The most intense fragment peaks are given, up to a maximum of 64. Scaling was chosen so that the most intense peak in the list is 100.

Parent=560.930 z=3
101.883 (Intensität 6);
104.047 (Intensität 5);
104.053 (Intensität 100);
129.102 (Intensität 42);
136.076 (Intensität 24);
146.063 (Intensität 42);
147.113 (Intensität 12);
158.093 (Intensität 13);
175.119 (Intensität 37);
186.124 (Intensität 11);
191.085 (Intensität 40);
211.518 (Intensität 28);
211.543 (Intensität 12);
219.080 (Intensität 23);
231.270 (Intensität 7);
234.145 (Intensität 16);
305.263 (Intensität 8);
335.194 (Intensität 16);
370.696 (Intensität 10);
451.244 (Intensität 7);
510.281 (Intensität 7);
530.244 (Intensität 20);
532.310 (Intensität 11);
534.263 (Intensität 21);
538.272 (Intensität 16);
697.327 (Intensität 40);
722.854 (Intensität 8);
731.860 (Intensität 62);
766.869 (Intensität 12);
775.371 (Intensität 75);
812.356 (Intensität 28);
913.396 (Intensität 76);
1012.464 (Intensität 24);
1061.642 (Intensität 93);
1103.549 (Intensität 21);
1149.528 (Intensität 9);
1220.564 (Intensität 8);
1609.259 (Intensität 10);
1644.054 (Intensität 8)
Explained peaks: 175.119 (y1 +R), 534.263 (y5), 697.327 (y6 +Y), 812.356 (y7 +D), 913.396 (y8 +T), 1012.464 (y9 +V), 1149.528 (y10 +H), 1220.564 (y11 +A), 731.860 (y14²⁺ +GGK), 775.371 (y15²⁺ +S), 219.080 (b2 +MS), 158.093 (y1-NH3), 722.854 (y14-H2O²⁺), 191.085 (a2), 186.124 (internal-GK), 104.053 (immonium M), 136.076 (immonium Y)
Proposed peptide: MSGGKAHVTDYSNASR (99%)
Mods: none
Calculated mass: 1679.7686 Da
Share of listed intensity explained: 60%
Bonds covered: 10 of 15
Source protein: Glycerol kinase (glpK, P18157)
Location: 172-187
Organism: Bacillus subtilis

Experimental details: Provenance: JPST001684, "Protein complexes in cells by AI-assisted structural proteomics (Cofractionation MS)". Organism of origin: Bacillus subtilis subsp. subtilis str. 168. Proteolysis was carried out with trypsin. Acquisition was done on Q Exactive.